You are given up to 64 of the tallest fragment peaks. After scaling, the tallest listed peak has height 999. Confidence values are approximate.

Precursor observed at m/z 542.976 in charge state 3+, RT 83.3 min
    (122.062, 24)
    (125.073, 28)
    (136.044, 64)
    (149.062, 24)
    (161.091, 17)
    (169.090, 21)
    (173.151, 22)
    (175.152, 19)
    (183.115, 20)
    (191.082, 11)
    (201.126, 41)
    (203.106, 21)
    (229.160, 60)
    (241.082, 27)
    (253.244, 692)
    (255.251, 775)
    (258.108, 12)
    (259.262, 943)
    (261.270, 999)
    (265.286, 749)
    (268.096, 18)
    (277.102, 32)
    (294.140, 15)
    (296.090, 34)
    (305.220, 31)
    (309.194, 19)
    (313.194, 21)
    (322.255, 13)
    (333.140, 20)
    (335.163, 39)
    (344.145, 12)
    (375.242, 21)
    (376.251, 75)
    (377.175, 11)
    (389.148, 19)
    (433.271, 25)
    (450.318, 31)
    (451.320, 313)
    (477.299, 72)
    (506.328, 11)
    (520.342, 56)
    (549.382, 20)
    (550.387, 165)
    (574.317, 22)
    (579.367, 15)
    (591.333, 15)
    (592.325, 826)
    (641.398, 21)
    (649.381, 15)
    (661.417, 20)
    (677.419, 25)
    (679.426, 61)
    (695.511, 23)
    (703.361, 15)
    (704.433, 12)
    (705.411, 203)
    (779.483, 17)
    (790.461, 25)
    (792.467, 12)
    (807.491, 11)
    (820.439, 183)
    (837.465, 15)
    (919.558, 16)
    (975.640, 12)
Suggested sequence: [TMTpro]-ATDLDQEVK[TMTpro]
Reliability: 99%
Bond coverage: 8 of 8
Measured neutral mass: 1625.906 Da
What each peak is: 592.33 b3, 451.32 y1, 705.41 b4, 820.44 b5, 550.39 y2, 376.25 b1, 477.30 b2, 679.43 y3, 790.46 y4-NH3, 677.42 a4, 574.32 b3-H2O, 661.42 y3-H2O, 344.15 int(DLD), 807.49 y4

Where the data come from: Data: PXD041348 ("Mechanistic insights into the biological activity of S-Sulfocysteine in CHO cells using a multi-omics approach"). Species: Cricetulus griseus. Sample conditions: run type: fraction series; strain: CHO-K1 GS; material: cells; extract: tryptic peptides, high pH reversed-phase fraction; fraction: fraction 1. Proteins were digested with trypsin. Recorded on timsTOF Pro.